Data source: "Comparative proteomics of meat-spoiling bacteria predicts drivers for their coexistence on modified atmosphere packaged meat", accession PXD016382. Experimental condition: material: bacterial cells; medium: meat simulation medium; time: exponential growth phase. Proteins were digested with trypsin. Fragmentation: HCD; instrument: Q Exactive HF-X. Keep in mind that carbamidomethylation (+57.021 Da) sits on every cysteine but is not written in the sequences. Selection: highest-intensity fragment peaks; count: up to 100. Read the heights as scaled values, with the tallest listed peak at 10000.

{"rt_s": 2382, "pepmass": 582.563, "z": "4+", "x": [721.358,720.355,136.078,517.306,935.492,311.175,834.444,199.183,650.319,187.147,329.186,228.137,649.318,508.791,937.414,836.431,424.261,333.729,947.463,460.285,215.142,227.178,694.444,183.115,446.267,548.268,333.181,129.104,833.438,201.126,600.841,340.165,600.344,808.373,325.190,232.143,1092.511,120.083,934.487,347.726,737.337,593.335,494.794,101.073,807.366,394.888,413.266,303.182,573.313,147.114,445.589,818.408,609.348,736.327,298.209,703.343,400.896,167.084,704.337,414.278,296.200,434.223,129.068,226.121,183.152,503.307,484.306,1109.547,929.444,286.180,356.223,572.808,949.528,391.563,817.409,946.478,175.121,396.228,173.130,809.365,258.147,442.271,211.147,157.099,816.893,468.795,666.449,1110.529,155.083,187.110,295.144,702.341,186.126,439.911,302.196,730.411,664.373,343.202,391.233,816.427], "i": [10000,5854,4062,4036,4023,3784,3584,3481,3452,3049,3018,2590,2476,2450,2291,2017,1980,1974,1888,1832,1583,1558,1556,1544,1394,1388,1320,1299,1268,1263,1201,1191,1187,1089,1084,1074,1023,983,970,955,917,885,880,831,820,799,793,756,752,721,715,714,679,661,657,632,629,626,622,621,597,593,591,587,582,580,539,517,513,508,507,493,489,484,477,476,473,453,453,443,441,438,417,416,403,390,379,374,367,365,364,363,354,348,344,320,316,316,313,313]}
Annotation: 120.08 (F immonium) | 129.10 (y(1)-H2O) | 136.08 (Y immonium) | 147.11 (y(1)) | 226.12 (int APG) | 258.15 (y(2)-H2O) | 333.18 (y(3)) | 340.17 (int PGAN) | 347.73 (b(7)²⁺) | 413.27 (b(4)) | 446.27 (y(4)) | 460.29 (b(10)²⁺) | 508.79 (b(11)-NH3²⁺) | 517.31 (b(11)²⁺) | 593.34 (y(5)) | 600.34 (b(13)-H2O²⁺) | 600.84 (b(13)-NH3²⁺) | 609.35 (b(13)²⁺) | 664.37 (y(6)) | 666.45 (a(7)) | 694.44 (b(7)) | 808.37 (y(16)-H2O²⁺) | 818.41 (y(8)-H2O) | 836.43 (y(8)) | 929.44 (y(9)-H2O) | 947.46 (y(9)) | 1092.51 (y(10)-H2O) | 1110.53 (y(10))
Candidate peptides:
1) RAGKPLAPGANPSYQ(-17.03)DGAFLGEK, 30%
2) RAGKPLAPGAN(-17.03)PSYQDGAFLGEK, 10%
The peaks do not settle the modification site.